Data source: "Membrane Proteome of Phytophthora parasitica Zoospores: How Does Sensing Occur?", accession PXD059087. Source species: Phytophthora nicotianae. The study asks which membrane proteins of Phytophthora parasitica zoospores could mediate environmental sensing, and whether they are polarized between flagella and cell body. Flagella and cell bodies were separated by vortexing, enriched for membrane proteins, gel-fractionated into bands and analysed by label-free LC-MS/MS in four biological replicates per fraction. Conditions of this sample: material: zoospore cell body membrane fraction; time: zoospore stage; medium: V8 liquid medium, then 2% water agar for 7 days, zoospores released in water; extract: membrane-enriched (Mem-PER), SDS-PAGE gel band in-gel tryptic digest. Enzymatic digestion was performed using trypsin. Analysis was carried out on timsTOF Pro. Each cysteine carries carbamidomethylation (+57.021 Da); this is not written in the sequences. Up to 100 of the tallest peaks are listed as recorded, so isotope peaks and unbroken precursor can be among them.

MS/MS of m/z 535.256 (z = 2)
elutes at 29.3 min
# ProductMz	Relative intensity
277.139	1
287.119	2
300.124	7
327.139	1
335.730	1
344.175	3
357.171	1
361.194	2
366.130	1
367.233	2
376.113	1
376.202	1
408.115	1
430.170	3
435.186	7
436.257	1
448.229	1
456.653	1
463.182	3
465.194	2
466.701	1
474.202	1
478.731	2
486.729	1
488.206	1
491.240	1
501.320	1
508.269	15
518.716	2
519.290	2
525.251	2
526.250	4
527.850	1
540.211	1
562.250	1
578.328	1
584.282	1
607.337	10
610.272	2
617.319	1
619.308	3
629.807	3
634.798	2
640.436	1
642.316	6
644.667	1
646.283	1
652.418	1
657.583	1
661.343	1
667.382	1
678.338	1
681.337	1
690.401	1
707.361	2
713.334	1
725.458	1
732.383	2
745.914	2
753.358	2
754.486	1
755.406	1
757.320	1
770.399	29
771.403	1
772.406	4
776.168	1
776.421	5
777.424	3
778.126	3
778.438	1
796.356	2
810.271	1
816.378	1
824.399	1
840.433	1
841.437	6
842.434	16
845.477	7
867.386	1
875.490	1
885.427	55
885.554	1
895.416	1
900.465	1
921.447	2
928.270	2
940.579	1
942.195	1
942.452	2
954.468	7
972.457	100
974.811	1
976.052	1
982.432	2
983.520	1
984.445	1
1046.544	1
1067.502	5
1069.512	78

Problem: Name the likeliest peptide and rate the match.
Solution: PSDYVFWR (0.99)

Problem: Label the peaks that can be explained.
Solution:
300.124,b3
344.175,y2-NH3
361.194,y2
366.130,internal SDY
435.186,a4
463.182,b4
486.729,y7++
491.240,y3-NH3
508.269,y3
526.250,precursor-H2O++
562.250,b5
607.337,y4
770.399,y5
771.403,y5 isotope
885.427,y6
972.457,y7
1069.512,precursor

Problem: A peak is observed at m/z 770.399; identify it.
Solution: m/z 770.399: y5, the last 5 residues (YVFWR), charge 1+.

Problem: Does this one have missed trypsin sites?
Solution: No site was missed.